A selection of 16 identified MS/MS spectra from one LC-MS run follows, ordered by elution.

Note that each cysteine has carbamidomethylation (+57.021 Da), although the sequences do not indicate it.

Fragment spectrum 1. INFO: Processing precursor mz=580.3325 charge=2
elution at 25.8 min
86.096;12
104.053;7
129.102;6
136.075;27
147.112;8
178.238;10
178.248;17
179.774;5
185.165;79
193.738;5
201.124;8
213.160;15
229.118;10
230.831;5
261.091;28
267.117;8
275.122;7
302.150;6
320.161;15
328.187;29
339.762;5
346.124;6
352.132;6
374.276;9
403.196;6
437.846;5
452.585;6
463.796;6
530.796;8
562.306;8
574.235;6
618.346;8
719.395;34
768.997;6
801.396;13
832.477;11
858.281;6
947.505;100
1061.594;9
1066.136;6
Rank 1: VIDITEDKVK, 99%
Modified residues: none | Molecular formula: C51H90N12O18
Interpreted peaks: y1 at 147.11, y3 at 374.28, y5 at 618.35, y6 at 719.40, y7 at 832.48, y8 at 947.51, y9^2+ at 530.80, b2 at 213.16, b3 at 328.19, y1-H2O at 129.10, a2 at 185.17, int(ID-CO) at 201.12, int(ID) at 229.12, int(TED) at 346.12, Imm-L/I at 86.10

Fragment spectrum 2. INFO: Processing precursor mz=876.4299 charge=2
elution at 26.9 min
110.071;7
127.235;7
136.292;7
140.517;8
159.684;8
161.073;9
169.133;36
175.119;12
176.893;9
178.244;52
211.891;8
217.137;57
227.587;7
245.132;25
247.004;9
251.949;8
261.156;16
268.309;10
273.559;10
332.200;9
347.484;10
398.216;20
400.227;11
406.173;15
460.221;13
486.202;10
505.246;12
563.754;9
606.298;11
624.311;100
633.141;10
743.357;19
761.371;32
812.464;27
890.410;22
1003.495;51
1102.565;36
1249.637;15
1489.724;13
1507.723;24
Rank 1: IMSGNFVLEHPEHNK, 99%
Modified residues: none | Molecular formula: C77H118N22O23S | Taxon: Prevotella intermedia
Interpreted peaks: y2 at 261.16, y3 at 398.22, y5 at 624.31, y6 at 761.37, y7 at 890.41, y8 at 1003.50, y9 at 1102.57, y10 at 1249.64, y13 at 1507.72, b2 at 245.13, y5-H2O at 606.30, y6-H2O at 743.36, y13-H2O at 1489.72, b5-NH3 at 486.20, a2 at 217.14, int(SGNF) at 406.17, Imm-H at 110.07

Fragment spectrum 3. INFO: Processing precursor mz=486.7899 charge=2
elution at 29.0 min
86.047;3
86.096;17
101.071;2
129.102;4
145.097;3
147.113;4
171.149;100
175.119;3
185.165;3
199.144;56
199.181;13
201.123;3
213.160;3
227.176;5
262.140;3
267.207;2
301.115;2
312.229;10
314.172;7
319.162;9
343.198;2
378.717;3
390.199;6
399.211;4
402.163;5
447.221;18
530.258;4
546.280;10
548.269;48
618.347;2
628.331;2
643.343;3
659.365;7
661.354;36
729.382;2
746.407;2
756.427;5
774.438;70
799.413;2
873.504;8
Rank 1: VVLLTGAGDK, 99%
Modified residues: none | Molecular formula: C43H77N11O14 | Taxon: Prevotella intermedia
Interpreted peaks: y1 at 147.11, y2 at 262.14, y3 at 319.16, y4 at 390.20, y5 at 447.22, y6 at 548.27, y7 at 661.35, y8 at 774.44, y9 at 873.50, b2 at 199.14, b3 at 312.23, y1-H2O at 129.10, y6-H2O at 530.26, y7-H2O at 643.34, y8-H2O at 756.43, y8-H2O^2+ at 378.72, a2 at 171.15, int(VL-CO) at 185.17, int(LL-CO) at 199.18, int(VL) at 213.16, int(LL) at 227.18, int(GAGD) at 301.12, int(LTGA) at 343.20, Imm-L/I at 86.10

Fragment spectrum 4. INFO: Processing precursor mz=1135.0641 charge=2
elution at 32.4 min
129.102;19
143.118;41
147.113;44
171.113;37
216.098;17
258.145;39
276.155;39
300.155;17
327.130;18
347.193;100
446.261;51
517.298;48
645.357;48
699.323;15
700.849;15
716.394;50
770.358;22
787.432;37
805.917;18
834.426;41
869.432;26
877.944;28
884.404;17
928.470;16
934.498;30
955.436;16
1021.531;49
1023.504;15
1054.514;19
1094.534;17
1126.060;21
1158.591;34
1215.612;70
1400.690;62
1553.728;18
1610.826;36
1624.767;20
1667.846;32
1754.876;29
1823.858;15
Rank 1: GIENTSGPLGQGHSFAAGAAVAEK, 99%
Modified residues: none | Molecular formula: C97H153N29O34
Interpreted peaks: y1 at 147.11, y2 at 276.16, y3 at 347.19, y4 at 446.26, y5 at 517.30, y7 at 645.36, y8 at 716.39, y9 at 787.43, y10 at 934.50, y11 at 1021.53, y12 at 1158.59, y13 at 1215.61, y15 at 1400.69, y15^2+ at 700.85, y17 at 1610.83, y17^2+ at 805.92, y18 at 1667.85, y18^2+ at 834.43, y19 at 1754.88, y19^2+ at 877.94, y20^2+ at 928.47, b2 at 171.11, b3 at 300.16, b9 at 869.43, b11 at 1054.51, b16 at 1553.73, b17 at 1624.77, b20 at 1823.86, y1-H2O at 129.10, y2-H2O at 258.15, a2 at 143.12, p-H2O^2+ at 1126.06, int(NT) at 216.10

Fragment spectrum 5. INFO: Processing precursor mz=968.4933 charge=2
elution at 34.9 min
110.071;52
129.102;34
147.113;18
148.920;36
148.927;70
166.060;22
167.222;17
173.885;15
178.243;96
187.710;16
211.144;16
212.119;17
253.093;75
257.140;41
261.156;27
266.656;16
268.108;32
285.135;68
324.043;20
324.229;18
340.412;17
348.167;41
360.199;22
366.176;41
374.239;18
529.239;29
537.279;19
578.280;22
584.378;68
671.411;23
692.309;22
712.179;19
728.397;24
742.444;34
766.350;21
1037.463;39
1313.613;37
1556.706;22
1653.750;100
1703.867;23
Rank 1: HDIYYTSNTVASPILNK, 99%
Modified residues: none | Molecular formula: C87H134N22O28
Interpreted peaks: y1 at 147.11, y2 at 261.16, y3 at 374.24, y5 at 584.38, y6 at 671.41, y7 at 742.44, b2 at 253.09, b3 at 366.18, b4 at 529.24, b5 at 692.31, y1-H2O at 129.10, b3-H2O at 348.17, int(PIL) at 324.23, Imm-H at 110.07

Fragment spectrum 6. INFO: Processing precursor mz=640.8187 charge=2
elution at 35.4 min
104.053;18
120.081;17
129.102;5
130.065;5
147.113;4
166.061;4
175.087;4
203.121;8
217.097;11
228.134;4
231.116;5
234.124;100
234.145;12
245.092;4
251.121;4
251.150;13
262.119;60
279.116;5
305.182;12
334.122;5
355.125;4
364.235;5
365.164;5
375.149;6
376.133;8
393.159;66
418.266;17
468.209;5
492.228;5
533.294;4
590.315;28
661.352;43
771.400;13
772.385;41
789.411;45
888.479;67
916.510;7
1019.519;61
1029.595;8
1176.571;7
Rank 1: NFMVQAGDLASK, 99%
Modified residues: none | Molecular formula: C55H89N15O18S
Interpreted peaks: y1 at 147.11, y2 at 234.15, y3 at 305.18, y4 at 418.27, y5 at 533.29, y6 at 590.32, y7 at 661.35, y8 at 789.41, y9 at 888.48, y10 at 1019.52, b2 at 262.12, b3 at 393.16, b4 at 492.23, y1-H2O at 129.10, y8-H2O at 771.40, y8-NH3 at 772.39, b2-NH3 at 245.09, b3-H2O at 375.15, b3-NH3 at 376.13, a2 at 234.12, a3 at 365.16, int(MV-CO) at 203.12, int(VQ) at 228.13, int(MV) at 231.12, int(FM-CO) at 251.12, int(FM) at 279.12, Imm-M at 104.05, Imm-F at 120.08

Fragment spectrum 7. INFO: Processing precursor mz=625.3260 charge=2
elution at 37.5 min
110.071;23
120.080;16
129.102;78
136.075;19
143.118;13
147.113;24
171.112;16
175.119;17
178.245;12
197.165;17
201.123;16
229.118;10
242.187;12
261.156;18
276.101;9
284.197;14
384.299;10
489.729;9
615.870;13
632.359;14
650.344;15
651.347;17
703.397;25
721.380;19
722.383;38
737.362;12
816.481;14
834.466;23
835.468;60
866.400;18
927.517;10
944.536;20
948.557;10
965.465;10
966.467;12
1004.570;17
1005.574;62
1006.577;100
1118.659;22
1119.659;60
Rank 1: ASM(+15.99)QIDLTINK, 90%
Modified residues: oxidation on M3 | Molecular formula: C52H92N14O19S | Taxon: Prevotella intermedia
Interpreted peaks: y1 at 147.11, y2 at 261.16, y6 at 703.40, y7 at 816.48, y8 at 944.54, y1-H2O at 129.10, y8-NH3 at 927.52

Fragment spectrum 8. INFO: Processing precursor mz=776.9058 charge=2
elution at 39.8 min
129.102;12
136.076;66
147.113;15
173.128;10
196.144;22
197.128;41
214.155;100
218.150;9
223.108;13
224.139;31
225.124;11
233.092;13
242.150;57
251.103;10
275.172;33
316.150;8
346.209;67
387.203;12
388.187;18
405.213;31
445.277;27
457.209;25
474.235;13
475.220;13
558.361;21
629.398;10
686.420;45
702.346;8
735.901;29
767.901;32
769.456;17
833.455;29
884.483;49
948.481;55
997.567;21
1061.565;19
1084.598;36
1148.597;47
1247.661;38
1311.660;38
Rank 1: QLYSLDM(+15.99)GALVAGAK, 99%
Modified residues: oxidation on M7 | Molecular formula: C68H113N17O22S | Taxon: Prevotella intermedia
Interpreted peaks: y1 at 147.11, y2 at 218.15, y3 at 275.17, y4 at 346.21, y5 at 445.28, y6 at 558.36, y7 at 629.40, y8 at 686.42, y9 at 833.46, y10 at 948.48, y11 at 1061.57, y12 at 1148.60, y13 at 1311.66, b2 at 242.15, b3 at 405.21, y1-H2O at 129.10, y9-CH4SO at 769.46, y10-CH4SO at 884.48, y11-CH4SO at 997.57, y12-CH4SO at 1084.60, y13-CH4SO at 1247.66, b2-H2O at 224.14, b2-NH3 at 225.12, b3-H2O at 387.20, b3-NH3 at 388.19, b4-H2O at 474.24, b4-NH3 at 475.22, b6-H2O at 702.35, a2 at 214.16, p-H2O^2+ at 767.90, int(YS-CO) at 223.11, int(YS-H2O) at 233.09, int(YS) at 251.10, int(SLD) at 316.15, Imm-Y at 136.08

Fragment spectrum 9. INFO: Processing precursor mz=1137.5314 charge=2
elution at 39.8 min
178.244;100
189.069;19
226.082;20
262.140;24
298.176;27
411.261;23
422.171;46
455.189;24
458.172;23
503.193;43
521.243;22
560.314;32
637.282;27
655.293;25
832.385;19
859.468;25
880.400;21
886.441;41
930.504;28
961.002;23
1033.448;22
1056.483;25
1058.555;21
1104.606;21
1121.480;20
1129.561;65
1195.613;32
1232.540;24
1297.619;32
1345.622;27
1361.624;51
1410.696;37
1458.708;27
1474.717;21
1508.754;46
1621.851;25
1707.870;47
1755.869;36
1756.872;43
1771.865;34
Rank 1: GMENAPTVILQSHIDM(+15.99)VCDK, 90%
Modified residues: oxidation on M16 | Molecular formula: C94H156N26O33S3
Interpreted peaks: y2 at 262.14, y3 at 422.17, y4 at 521.24, y8 at 1033.45, y11 at 1361.62, y12 at 1474.72, y15 at 1771.87, y15^2+ at 886.44, b2 at 189.07, b5 at 503.19, y7-CH4SO at 832.39, y9-CH4SO at 1056.48, y11-CH4SO at 1297.62, y15-CH4SO at 1707.87, int(PTV) at 298.18, int(PTVI) at 411.26

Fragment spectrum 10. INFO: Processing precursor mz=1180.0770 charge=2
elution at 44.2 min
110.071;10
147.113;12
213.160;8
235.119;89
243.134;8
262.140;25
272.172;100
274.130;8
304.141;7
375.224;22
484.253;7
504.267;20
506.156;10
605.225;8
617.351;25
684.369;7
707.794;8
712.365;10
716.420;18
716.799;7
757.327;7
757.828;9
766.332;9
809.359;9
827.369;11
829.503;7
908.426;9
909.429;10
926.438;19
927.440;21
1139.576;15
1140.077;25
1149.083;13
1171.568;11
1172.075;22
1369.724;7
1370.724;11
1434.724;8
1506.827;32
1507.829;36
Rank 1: HPSEFTQVGADM(+15.99)DVIVLEIDK, 99%
Modified residues: oxidation on M12 | Molecular formula: C103H163N25O36S
Interpreted peaks: y1 at 147.11, y2 at 262.14, y3 at 375.22, y4 at 504.27, y5 at 617.35, y6 at 716.42, y7 at 829.50, b2 at 235.12, b7 at 827.37, b8 at 926.44, y13-CH4SO at 1369.72, b3-H2O at 304.14, b7-H2O at 809.36, b8-H2O at 908.43, p-NH3^2+ at 1171.57, int(VI) at 213.16, int(LE) at 243.13, Imm-H at 110.07, b8-H2O 13C at 909.43, b8 13C at 927.44, p-NH3^2+ 13C at 1172.08

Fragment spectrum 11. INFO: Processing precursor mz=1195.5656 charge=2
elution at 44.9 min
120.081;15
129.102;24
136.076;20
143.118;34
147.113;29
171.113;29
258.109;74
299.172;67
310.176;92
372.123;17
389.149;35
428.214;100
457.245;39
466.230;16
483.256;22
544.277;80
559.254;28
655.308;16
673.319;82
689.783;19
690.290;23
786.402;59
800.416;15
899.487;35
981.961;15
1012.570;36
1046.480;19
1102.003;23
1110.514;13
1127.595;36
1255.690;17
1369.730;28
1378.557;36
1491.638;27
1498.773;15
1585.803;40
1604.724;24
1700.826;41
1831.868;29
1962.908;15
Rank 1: AVQEMMDSENKDLLIESFYK, 99%
Modified residues: none | Molecular formula: C104H164N24O36S2
Interpreted peaks: y1 at 147.11, y2 at 310.18, y3 at 457.25, y4 at 544.28, y5 at 673.32, y6 at 786.40, y7 at 899.49, y8 at 1012.57, y9 at 1127.60, y10 at 1255.69, y11 at 1369.73, y12 at 1498.77, y13 at 1585.80, y14 at 1700.83, y15 at 1831.87, y16 at 1962.91, y16^2+ at 981.96, y17^2+ at 1046.48, y18^2+ at 1110.51, b2 at 171.11, b3 at 299.17, b4 at 428.21, b5 at 559.25, b6 at 690.29, b12 at 1378.56, b12^2+ at 689.78, b13 at 1491.64, b14 at 1604.72, y1-H2O at 129.10, y5-H2O at 655.31, y18-NH3^2+ at 1102.00, a2 at 143.12, int(QE) at 258.11, int(QEM) at 389.15, Imm-F at 120.08, Imm-Y at 136.08

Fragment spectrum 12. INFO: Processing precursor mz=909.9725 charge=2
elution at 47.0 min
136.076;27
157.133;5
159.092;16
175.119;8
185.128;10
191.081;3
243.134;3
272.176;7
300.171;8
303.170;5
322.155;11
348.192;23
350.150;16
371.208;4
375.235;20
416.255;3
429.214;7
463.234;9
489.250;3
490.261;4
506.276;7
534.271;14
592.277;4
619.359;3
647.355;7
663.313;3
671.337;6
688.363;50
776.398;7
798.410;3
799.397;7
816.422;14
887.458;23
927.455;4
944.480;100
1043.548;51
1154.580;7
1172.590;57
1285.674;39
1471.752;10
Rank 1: ALYWLEVGAQPTDTVR, 99%
Modified residues: none | Molecular formula: C83H127N21O25 | Taxon: Prevotella intermedia
Interpreted peaks: y1 at 175.12, y3 at 375.24, y4 at 490.26, y6 at 688.36, y7 at 816.42, y8 at 887.46, y9 at 944.48, y10 at 1043.55, y11 at 1172.59, y12 at 1285.67, y13 at 1471.75, b2 at 185.13, b3 at 348.19, b4 at 534.27, b5 at 647.36, b6 at 776.40, y6-NH3 at 671.34, y7-H2O at 798.41, y7-NH3 at 799.40, y9-NH3 at 927.46, y11-H2O at 1154.58, a2 at 157.13, a4 at 506.28, a5 at 619.36, int(LE) at 243.13, int(WL-CO) at 272.18, int(WL) at 300.17, int(YW-CO) at 322.16, int(YW) at 350.15, int(WLE) at 429.21, int(LYW) at 463.23, int(YWLE) at 592.28, Imm-Y at 136.08, Imm-W at 159.09

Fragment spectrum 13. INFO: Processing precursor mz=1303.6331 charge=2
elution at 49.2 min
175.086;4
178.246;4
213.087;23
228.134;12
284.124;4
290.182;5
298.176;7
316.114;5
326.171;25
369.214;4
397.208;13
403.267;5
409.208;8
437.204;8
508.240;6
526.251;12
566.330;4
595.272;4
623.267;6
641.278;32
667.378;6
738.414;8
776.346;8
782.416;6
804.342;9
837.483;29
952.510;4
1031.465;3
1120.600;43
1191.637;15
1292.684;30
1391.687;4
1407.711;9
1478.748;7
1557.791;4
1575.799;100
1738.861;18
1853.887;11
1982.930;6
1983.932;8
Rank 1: VQPDIAEDYPADTVPADVATYISR, 90%
Modified residues: none | Molecular formula: C115H176N28O41 | Taxon: Prevotella intermedia
Interpreted peaks: y11 at 1191.64, y12 at 1292.68, y13 at 1407.71, y14 at 1478.75, y15 at 1575.80, y16 at 1738.86, y17 at 1853.89, y18 at 1982.93, b2 at 228.13, b9 at 1031.47, y15-H2O at 1557.79, int(PD) at 213.09, int(PAD) at 284.12, int(TVP) at 298.18, int(AED) at 316.11, int(PDI) at 326.17, int(TVPA) at 369.21, int(PDIA) at 397.21, int(PDIAE) at 526.25, int(PDIAED) at 641.28, y18 13C at 1983.93

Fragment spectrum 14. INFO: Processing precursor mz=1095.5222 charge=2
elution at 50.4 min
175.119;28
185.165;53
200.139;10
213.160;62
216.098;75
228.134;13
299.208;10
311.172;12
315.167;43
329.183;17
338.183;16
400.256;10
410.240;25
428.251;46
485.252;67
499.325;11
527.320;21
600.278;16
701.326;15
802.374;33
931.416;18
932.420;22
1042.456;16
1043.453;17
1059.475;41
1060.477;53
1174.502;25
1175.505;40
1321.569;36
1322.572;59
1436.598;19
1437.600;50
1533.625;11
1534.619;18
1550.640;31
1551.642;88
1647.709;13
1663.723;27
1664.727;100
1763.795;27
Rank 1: VLSQVLNDFDQETTDFYR, 99%
Modified residues: none | Molecular formula: C97H144N24O34
Interpreted peaks: y1 at 175.12, y2 at 338.18, y3 at 485.25, y4 at 600.28, y5 at 701.33, y6 at 802.37, y7 at 931.42, y8 at 1059.48, y9 at 1174.50, y10 at 1321.57, y11 at 1436.60, y12 at 1550.64, y13 at 1663.72, b2 at 213.16, b4 at 428.25, b5 at 527.32, y8-NH3 at 1042.46, y12-NH3 at 1533.63, b4-H2O at 410.24, a2 at 185.17, a4 at 400.26, a5 at 499.33, int(QV-CO) at 200.14, int(SQ) at 216.10, int(QV) at 228.13, int(LSQ-H2O) at 311.17, int(SQV) at 315.17, int(LSQ) at 329.18, y8-NH3 13C at 1043.45, y8 13C at 1060.48, y10 13C at 1322.57, y12-NH3 13C at 1534.62

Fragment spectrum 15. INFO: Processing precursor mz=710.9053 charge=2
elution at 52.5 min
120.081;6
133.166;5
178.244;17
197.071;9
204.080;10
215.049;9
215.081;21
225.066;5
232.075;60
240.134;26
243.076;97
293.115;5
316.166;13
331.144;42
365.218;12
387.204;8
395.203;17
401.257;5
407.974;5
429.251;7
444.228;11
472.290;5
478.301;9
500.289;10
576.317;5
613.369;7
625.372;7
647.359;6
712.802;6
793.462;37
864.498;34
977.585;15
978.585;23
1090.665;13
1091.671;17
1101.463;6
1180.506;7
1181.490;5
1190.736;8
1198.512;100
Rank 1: ACVLIAPAFIFAK, 99%
Modified residues: only the fixed ones | Molecular formula: C69H109N15O15S
Interpreted peaks: y3 at 365.22, y4 at 478.30, y5 at 625.37, y7 at 793.46, y8 at 864.50, y9 at 977.59, y10 at 1090.67, b2 at 232.08, b3 at 331.14, b4 at 444.23, a2 at 204.08, int(APA) at 240.13, int(PAF) at 316.17, int(APAF) at 387.20, int(PAFI) at 429.25, int(PAFIF) at 576.32, int(PAFIFA) at 647.36, Imm-F at 120.08, y10 13C at 1091.67

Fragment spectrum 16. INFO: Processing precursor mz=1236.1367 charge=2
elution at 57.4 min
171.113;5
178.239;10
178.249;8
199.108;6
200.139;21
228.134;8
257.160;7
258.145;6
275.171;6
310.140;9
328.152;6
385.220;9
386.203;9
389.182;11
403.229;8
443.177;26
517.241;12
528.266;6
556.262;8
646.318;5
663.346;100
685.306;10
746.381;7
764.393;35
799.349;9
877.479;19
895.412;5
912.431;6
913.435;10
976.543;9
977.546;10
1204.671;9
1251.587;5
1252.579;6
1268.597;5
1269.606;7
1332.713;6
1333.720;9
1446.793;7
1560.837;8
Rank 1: NIPTEDLENLENLVLTPYQQK, 99%
Modified residues: none | Molecular formula: C109H175N27O38
Interpreted peaks: y2 at 275.17, y3 at 403.23, y5 at 663.35, y6 at 764.39, y7 at 877.48, y8 at 976.54, y11 at 1332.71, b2 at 228.13, b8 at 912.43, b11 at 1268.60, y2-H2O at 257.16, y2-NH3 at 258.15, y3-H2O at 385.22, y3-NH3 at 386.20, y5-NH3 at 646.32, y6-H2O at 746.38, a2 at 200.14, int(PT-CO) at 171.11, int(PT) at 199.11, int(PTE-H2O) at 310.14, int(PTE) at 328.15, int(PYQ) at 389.18, int(PTED) at 443.18, int(PYQQ) at 517.24, int(PTEDL) at 556.26, int(PTEDLE) at 685.31, y8 13C at 977.55, b11 13C at 1269.61, y11 13C at 1333.72

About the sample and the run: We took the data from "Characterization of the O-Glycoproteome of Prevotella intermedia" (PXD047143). Sampled organism(s): Prevotella intermedia ATCC 25611 = DSM 20706. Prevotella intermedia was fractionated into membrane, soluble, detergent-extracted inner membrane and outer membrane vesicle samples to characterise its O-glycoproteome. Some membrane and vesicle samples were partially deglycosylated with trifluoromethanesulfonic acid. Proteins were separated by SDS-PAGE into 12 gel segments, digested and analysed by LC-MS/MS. Sample details: strain: ATCC 25611. Proteolytic enzyme: trypsin. Note that the data were acquired on Orbitrap Fusion Lumos with HCD fragmentation.